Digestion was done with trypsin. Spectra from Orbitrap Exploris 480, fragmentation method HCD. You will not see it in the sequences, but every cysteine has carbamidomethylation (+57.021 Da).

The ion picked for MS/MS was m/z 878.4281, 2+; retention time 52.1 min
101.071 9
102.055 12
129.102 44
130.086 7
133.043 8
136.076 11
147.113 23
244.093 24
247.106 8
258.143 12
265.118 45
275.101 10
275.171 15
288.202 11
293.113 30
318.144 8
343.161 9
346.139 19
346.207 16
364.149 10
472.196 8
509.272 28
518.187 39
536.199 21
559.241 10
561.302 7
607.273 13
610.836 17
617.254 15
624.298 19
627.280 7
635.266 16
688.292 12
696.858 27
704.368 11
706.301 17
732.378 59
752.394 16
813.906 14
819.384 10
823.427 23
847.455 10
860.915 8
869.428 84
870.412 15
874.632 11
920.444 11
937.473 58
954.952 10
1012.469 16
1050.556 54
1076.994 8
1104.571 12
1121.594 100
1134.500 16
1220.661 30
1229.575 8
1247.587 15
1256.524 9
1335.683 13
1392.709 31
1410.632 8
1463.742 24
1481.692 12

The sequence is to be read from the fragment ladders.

With m/z 878.4281 and charge 2+, the precursor has a neutral mass of 1754.842 Da.

y series, reading in from the C-terminus, initial value water plus a proton (19.018):
y1 147.113: +128.095 = K
y2 275.171: +128.058 = Q
y3 346.207: +71.036 = A
y4 509.272: +163.065 = Y
y5 624.298: +115.026 = D
y6 752.394: +128.096 = K
y7 823.427: +71.033 = A
y8 937.473: +114.046 = N
y9 1050.556: +113.083 = L/I
y10 1121.594: +71.038 = A
y11 1220.661: +99.067 = V
y12 1335.683: +115.022 = D
y13 1392.709: +57.026 = G
y14 1463.742: +71.033 = A
MH+ exceeds the last y ion by 292.11, corresponding to a gap that could be E + Y

Starting from a proton (1.007), the b series reads from the N-terminus:
b2 293.113: +292.106 = a gap that could be E + Y
b3 364.149: +71.036 = A
b5 536.199: +172.050 = a gap that could be D + G
b6 635.266: +99.067 = V
b7 706.301: +71.035 = A
b8 819.384: +113.083 = L/I
b? 1247.587: +428.203 = an unresolved gap
b? 1481.692: +234.105 = a gap that could be A + Y, or F + S, or H + P
From the final b ion to the whole peptide (MH+ minus water): 256.15 = a gap that could be K + Q

Sequence with mass gaps: [292.106 Da]AGDVALNAKDYAQK. Mass does not tell L from I, so L stands for either.

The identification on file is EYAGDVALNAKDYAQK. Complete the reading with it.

292.106: EY, 292.106 by calculation
The whole peptide comes to 1754.848 Da, against 1754.842 measured.

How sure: confident
Identified fragments:
101.071: imm(Q)
102.055: a(1)
129.102: y(1)-18
130.086: y(1)-17
136.076: imm(Y)
147.113: y(1)
244.093: int. AGD
258.143: y(2)-17
265.118: a(2)
275.101: b(2)-18
275.171: y(2)
293.113: b(2)
343.161: int. AGDV
346.139: b(3)-18
346.207: y(3)
364.149: b(3)
509.272: y(4)
518.187: b(5)-18
536.199: b(5)
561.302: y(10)^2
607.273: y(5)-17
610.836: y(11)^2
617.254: b(6)-18
624.298: y(5)
635.266: b(6)
688.292: b(7)-18
696.858: y(13)^2
706.301: b(7)
732.378: y(14)^2
752.394: y(6)
813.906: y(15)^2
819.384: b(8)
823.427: y(7)
869.428: p-18^2
920.444: y(8)-17
937.473: y(8)
1050.556: y(9)
1104.571: y(10)-17
1121.594: y(10)
1220.661: y(11)
1229.575: b(12)-18
1247.587: b(12)
1335.683: y(12)
1392.709: y(13)
1463.742: y(14)
1481.692: b(14)